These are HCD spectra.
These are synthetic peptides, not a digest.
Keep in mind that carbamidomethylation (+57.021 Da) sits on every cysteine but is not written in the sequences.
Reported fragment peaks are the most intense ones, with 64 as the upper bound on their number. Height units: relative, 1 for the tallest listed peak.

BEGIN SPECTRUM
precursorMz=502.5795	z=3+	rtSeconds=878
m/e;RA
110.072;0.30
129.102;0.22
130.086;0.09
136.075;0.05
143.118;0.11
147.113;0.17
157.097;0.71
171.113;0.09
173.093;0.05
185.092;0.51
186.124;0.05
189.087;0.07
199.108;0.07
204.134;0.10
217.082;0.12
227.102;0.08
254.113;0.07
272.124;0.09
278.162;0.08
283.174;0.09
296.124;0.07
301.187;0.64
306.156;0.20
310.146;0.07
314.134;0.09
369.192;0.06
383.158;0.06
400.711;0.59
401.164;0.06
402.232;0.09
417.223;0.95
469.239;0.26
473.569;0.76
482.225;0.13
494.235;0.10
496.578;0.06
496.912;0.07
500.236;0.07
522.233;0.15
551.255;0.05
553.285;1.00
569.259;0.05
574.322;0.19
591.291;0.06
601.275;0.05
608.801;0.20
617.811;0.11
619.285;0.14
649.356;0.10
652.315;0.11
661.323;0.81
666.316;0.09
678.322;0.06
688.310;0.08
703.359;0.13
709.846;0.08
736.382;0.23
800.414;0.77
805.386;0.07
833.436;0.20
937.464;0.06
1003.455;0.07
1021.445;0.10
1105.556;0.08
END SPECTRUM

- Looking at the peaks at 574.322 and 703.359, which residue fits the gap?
  The gap comes to 129.037. The residue that fits is glutamate (E), residue mass 129.043.

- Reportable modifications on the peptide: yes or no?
  Negative.

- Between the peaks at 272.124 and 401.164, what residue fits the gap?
  Observed 129.040, residue mass 129.043, matched to glutamate (E).

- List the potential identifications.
  SPSEPAHPEATTPGK
Probability: 99%

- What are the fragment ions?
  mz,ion
147.113,y1
204.134,y2
301.187,y3
402.232,y4
574.322,y6
703.359,y7
800.414,y8
400.711,y8²⁺
937.464,y9
469.239,y9²⁺
1105.556,y11
553.285,y11²⁺
617.811,y12²⁺
661.323,y13²⁺
709.846,y14²⁺
473.569,y14³⁺
185.092,b2
272.124,b3
401.164,b4
569.259,b6
1003.455,b10
129.102,y1-H2O
130.086,y1-NH3
186.124,y2-H2O
283.174,y3-H2O
608.801,y12-H2O²⁺
652.315,y13-H2O²⁺
254.113,b3-H2O
383.158,b4-H2O
551.255,b6-H2O
688.310,b7-H2O
157.097,a2
496.578,precursor-H2O³⁺
496.912,precursor-NH3³⁺
171.113,TP-CO internal
173.093,AT internal
189.087,SE-CO internal
199.108,TP internal
217.082,SE internal
227.102,EP internal
296.124,PSE-H2O internal
306.156,PAH internal
314.134,PSE internal
482.225,PSEPA internal
500.236,PEATT internal
619.285,PSEPAH internal
110.072,imm(H)